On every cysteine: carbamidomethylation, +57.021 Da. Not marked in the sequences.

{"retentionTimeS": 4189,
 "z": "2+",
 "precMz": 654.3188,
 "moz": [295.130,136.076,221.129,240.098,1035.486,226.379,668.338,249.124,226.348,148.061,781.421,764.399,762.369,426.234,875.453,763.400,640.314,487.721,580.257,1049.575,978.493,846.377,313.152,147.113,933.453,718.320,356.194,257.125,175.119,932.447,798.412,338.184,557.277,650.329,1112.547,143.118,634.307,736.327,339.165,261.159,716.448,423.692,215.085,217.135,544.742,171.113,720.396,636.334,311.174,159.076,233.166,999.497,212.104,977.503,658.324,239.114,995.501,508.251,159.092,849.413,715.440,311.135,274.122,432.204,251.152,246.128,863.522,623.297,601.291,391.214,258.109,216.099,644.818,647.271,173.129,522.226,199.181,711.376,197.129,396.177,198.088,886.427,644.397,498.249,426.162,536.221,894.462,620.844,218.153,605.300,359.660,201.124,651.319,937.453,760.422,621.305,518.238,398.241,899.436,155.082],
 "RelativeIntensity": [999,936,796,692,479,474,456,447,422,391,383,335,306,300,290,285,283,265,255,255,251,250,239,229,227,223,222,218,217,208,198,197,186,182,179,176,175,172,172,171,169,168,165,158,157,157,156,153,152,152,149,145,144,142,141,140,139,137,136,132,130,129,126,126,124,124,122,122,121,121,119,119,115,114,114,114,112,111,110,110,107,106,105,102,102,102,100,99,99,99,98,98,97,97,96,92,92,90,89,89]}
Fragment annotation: 148.06 [y1], 239.11 [b2-H2O], 240.10 [b2-NH3], 257.13 [b2], 295.13 [y2], 313.15 [PTN internal], 338.18 [b3-H2O], 339.17 [b3-NH3], 356.19 [b3], 396.18 [y3], 426.23 [QVPT internal], 557.28 [PTNLM internal], 650.33 [b6-H2O], 658.32 [PTNLMT internal], 668.34 [b6], 764.40 [b7-NH3], 781.42 [b7], 995.50 [b9-H2O]
Possible sequences:
- QQVPTNLMTFE	99%
Mods: none | Chemical formula: C57H90N14O19S | Precursor error: +0.2 ppm | Bonds covered: 7 of 10 | From protein: Ras-specific guanine nucleotide-releasing factor RalGPS2 (RALGPS2, Q86X27) | Taxon: Homo sapiens | Observed mass: 1306.623 Da | Residues whose order the peaks leave open: P4-N6

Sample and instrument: Organism(s): Homo sapiens. The sample: strain: MCF7; material: cells; extract: pan-14-3-3 immunoprecipitation. Proteolysis: trypsin. Instrument used: Orbitrap Exploris 480. Fragmentation used: HCD.